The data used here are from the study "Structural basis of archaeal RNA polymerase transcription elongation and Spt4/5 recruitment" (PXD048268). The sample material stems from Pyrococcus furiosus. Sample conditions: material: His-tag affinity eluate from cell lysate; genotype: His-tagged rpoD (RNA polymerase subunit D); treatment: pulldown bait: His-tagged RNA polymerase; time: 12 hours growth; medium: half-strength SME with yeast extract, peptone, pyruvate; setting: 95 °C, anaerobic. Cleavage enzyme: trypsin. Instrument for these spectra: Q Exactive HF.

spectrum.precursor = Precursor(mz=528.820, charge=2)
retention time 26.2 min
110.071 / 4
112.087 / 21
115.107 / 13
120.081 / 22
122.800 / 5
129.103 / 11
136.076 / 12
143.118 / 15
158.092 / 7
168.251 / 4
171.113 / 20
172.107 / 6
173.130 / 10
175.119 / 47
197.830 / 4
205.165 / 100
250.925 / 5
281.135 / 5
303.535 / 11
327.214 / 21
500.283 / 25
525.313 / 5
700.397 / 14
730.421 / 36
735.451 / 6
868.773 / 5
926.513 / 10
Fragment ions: y1 +R at 175.119, y6 at 730.421, b2 +IG at 171.113, b3 +R at 327.214, b5 +PT at 525.313, b7 +PL at 735.451, y1-NH3 at 158.092, y8-NH3 at 926.513, a2 at 143.118, immonium R-NH3 at 112.087, immonium F at 120.081
Call: IGRPTPLFR [almost certain]
Molecular formula: C49H81N15O11
Intensity explained: 47%
Bonds covered: 5 of 8
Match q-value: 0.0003
From protein: Tryptophan synthase beta chain 2 (trpB2, Q8U0J5)
Order taken from the database: I1-G2, P4-T5, P6-L7